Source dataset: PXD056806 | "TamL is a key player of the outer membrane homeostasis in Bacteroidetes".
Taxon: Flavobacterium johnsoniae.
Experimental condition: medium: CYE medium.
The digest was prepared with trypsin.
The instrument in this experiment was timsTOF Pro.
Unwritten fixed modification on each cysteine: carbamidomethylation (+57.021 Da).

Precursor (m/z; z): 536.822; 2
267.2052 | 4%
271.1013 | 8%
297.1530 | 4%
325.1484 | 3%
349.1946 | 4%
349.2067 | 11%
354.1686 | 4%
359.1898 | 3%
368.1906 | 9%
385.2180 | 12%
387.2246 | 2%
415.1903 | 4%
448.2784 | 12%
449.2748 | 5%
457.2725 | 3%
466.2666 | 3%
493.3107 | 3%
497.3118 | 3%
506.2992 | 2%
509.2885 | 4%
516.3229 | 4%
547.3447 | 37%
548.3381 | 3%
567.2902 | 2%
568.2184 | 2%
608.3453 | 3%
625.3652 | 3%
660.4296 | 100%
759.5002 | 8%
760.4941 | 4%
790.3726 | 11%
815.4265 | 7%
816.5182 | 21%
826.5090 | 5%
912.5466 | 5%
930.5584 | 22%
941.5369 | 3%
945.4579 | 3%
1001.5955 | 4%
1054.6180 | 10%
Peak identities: 349.2067 [y3 +TTK]; 448.2784 [y4 +V]; 547.3447 [y5 +V]; 660.4296 [y6 +I]; 759.5002 [y7 +V]; 816.5182 [y8 +G]; 930.5584 [y9 +N]; 1001.5955 [y10 +A]; 625.3652 [b7]; 912.5466 [y9-H2O]; 457.2725 [y9-NH3++]; 608.3453 [b7-NH3]
First choice: AANGVIVVTTK
Probability correct: 99%
PTMs: none
Elemental formula: C47H85N13O15
Monoisotopic mass: 1071.6288 Da
Explained intensity: 64%
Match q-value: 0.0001